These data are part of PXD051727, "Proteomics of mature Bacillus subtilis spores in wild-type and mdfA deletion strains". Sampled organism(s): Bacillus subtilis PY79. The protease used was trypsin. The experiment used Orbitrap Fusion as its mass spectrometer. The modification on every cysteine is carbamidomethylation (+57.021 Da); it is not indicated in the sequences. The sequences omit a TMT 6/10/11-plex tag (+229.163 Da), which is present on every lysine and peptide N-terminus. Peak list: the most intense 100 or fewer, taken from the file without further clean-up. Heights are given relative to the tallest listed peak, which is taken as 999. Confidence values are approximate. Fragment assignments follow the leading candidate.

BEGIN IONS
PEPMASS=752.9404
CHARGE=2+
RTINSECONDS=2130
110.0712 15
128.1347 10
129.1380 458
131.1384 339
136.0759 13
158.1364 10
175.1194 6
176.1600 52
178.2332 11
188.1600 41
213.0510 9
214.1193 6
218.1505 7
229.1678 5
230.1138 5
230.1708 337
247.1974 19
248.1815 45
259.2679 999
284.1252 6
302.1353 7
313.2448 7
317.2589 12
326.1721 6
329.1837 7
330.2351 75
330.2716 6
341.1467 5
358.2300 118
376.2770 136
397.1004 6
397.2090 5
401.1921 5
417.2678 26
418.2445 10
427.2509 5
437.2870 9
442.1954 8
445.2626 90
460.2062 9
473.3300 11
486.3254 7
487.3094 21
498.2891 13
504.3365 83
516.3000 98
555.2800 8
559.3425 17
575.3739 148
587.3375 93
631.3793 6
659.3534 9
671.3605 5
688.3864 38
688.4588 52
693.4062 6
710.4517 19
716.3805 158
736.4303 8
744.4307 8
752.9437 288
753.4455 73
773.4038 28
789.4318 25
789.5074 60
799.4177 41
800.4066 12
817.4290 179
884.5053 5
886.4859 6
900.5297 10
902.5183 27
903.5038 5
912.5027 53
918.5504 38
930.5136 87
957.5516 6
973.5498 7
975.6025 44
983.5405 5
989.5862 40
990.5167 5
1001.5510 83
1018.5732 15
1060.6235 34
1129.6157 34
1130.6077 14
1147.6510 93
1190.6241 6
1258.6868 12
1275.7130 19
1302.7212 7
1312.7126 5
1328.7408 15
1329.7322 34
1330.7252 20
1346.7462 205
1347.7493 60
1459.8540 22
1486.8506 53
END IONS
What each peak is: 376.2770 = y1+, 504.3365 = y2+, 575.3739 = y3+, 688.4588 = y4+, 789.5074 = y5+, 918.5504 = y6+, 989.5862 = y7+, 1060.6235 = y8+, 1147.6510 = y9+, 358.2300 = b1+, 445.2626 = b2+, 516.3000 = b3+, 587.3375 = b4+, 716.3805 = b5+, 817.4290 = b6+, 930.5136 = b7+, 1001.5510 = b8+, 1129.6157 = b9+, 486.3254 = y2-H2O+, 487.3094 = y2-NH3+, 427.2509 = b2-H2O+, 498.2891 = b3-H2O+, 799.4177 = b6-H2O+, 800.4066 = b6-NH3+, 912.5027 = b7-H2O+, 983.5405 = b8-H2O+, 330.2351 = a1+, 417.2678 = a2+, 559.3425 = a4+, 688.3864 = a5+, 789.4318 = a6+, 902.5183 = a7+, 973.5498 = a8+, 744.4307 = parent-NH3++, 752.9437 = parent++, 230.1138 = internal SAA, 284.1252 = internal AET-H2O, 302.1353 = internal AET, 230.1708 = tag ion, 128.1347 = reporter, 129.1380 = reporter, 131.1384 = reporter, 753.4455 = parent++ iso1
Ranking:
1. QSAAETIAQK, confident
Mods: only the fixed ones
Formula: C59[13C]8H115N15[15N]2O21
Theoretical neutral mass: 1503.8663 Da
Share of listed intensity explained: 64%
Cleavages seen: 9 of 9
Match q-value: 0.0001
Protein: Pyruvate dehydrogenase E1 component subunit alpha (pdhA, P21881)
Location: 216-225
Taxon: Bacillus subtilis
Measured neutral mass: 1503.866 Da
Order not fixed by the main ion series: none